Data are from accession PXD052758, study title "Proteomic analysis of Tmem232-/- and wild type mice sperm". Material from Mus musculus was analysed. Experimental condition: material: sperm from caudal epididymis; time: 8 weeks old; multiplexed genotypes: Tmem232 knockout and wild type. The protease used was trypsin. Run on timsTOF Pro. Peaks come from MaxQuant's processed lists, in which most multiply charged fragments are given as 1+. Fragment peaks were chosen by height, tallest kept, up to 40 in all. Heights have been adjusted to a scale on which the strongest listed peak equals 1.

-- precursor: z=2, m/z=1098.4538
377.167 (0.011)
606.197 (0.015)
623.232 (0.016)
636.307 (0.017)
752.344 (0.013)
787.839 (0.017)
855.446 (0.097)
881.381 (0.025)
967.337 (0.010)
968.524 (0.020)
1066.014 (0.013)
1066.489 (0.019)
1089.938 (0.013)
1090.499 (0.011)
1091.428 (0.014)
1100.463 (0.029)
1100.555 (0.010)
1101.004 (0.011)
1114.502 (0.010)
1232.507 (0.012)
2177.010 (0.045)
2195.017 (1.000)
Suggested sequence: NTYEDPC(+57.02)SYSVENENFAR isolated at M+1
Confidence in the match: 40%
Not ruled out: NTYEDPC(+57.02)SYSVEN(+0.98)ENFAR (15%)
Deamidation and a 13C precursor both add about 1 Da.
Observed mass: 2194.893 Da (M+1 peak)
What each peak is (first sequence):
b5-NH3: 606.20
b5: 623.23
y5: 636.31
b8: 967.34